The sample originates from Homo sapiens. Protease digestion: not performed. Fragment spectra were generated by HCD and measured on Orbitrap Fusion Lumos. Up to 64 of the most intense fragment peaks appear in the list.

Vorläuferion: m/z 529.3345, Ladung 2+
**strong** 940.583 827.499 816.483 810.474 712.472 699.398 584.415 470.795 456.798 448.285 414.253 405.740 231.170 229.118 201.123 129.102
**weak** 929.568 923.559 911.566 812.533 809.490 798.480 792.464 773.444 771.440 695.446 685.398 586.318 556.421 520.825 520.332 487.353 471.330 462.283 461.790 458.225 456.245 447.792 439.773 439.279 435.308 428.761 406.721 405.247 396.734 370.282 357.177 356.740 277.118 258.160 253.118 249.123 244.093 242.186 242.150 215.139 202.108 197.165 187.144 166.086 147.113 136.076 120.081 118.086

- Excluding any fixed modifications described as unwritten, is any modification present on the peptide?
  No modification to report.

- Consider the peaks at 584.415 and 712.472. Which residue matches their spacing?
  The two peaks differ by 128.057; this matches glutamine (Q), residue mass 128.059.

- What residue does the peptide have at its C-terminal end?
  V, that is, valine.

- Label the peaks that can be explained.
  118.086 [y1 +V] | 231.170 [y2 +L] | 816.483 [y7] | 929.568 [y8 +I] | 242.186 [b2 +KI] | 370.282 [b3 +K] | 471.330 [b4 +T] | 584.415 [b5 +I] | 712.472 [b6 +Q] | 356.740 [b6++] | 827.499 [b7 +D] | 414.253 [b7++] | 940.583 [b8 +L] | 470.795 [b8++] | 456.245 [y4-H2O] | 798.480 [y7-H2O] | 695.446 [b6-NH3] | 809.490 [b7-H2O] | 810.474 [b7-NH3] | 405.247 [b7-H2O++] | 405.740 [b7-NH3++] | 923.559 [b8-NH3] | 461.790 [b8-H2O++] | 462.283 [b8-NH3++] | 556.421 [a5] | 520.332 [precursor-H2O++] | 520.825 [precursor-NH3++] | 187.144 [int(TI-CO)] | 201.123 [int(DL-CO)] | 215.139 [int(TI)] | 229.118 [int(DL)] | 242.150 [int(IQ)] | 244.093 [int(QD)] | 357.177 [int(IQD)] | 458.225 [int(TIQD)]

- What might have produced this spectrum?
  KIKTIQDLV - very strong